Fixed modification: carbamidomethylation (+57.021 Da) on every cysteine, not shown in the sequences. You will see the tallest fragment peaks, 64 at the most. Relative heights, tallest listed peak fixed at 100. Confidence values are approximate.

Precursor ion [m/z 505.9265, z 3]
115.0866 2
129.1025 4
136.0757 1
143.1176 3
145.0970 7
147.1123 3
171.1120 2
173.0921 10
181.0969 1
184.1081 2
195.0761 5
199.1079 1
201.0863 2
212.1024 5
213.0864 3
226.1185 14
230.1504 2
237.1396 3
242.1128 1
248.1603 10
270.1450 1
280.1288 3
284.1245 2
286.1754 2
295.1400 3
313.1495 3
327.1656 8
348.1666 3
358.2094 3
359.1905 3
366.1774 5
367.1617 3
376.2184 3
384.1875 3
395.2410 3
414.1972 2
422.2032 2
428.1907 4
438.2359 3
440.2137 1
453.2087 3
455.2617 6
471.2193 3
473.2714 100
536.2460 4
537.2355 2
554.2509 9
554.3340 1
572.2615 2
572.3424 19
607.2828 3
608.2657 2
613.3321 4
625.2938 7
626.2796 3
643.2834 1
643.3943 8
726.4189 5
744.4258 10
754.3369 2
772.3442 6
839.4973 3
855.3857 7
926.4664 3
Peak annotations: 147.1123 y1 +K | 248.1603 y2 +T | 376.2184 y3 +Q | 473.2714 y4 +P | 237.1396 y4^2 | 572.3424 y5 +V | 744.4258 y7 +TA | 212.1024 b2 +NP | 313.1495 b3 +T | 384.1875 b4 +A | 471.2193 b5 +S | 572.2615 b6 +T | 772.3442 b8 +AE | 129.1025 y1-H2O | 230.1504 y2-H2O | 358.2094 y3-H2O | 359.1905 y3-NH3 | 455.2617 y4-H2O | 554.3340 y5-H2O | 726.4189 y7-H2O | 195.0761 b2-NH3 | 295.1400 b3-H2O | 366.1774 b4-H2O | 367.1617 b4-NH3 | 453.2087 b5-H2O | 554.2509 b6-H2O | 625.2938 b7-H2O | 626.2796 b7-NH3 | 754.3369 b8-H2O | 855.3857 b9-H2O | 184.1081 a2 | 143.1176 int AV-CO | 145.0970 int TA-CO | 171.1120 int AV | 173.0921 int TA | 181.0969 int PT-H2O | 199.1079 int PT | 201.0863 int AE | 226.1185 int PQ | 270.1450 int PTA | 327.1656 int PQT
Proposed peptide: NPTASTAETAVPQTK (prob. 99%)
Mods: none | Formula: C63H106N18O25 | Precursor mass error: +0.0 ppm | Share of listed intensity explained: 82% | Bond coverage: 11 of 14 | Protein: Uncharacterized protein (SMACR_05460, A0A8S8ZPS1) | Protein positions: 55-69 | Organism: Sordaria macrospora

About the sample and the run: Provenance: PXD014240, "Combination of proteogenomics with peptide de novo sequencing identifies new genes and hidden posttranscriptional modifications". The material is from Sordaria macrospora. Sample conditions: strain: R19027 (wild type); genotype: wild type; genome: PRJNA391581; material: mycelium; time: 7 days; medium: BMM liquid medium; method: trypsin digestion, pH 8. Enzymatic digestion was performed using trypsin.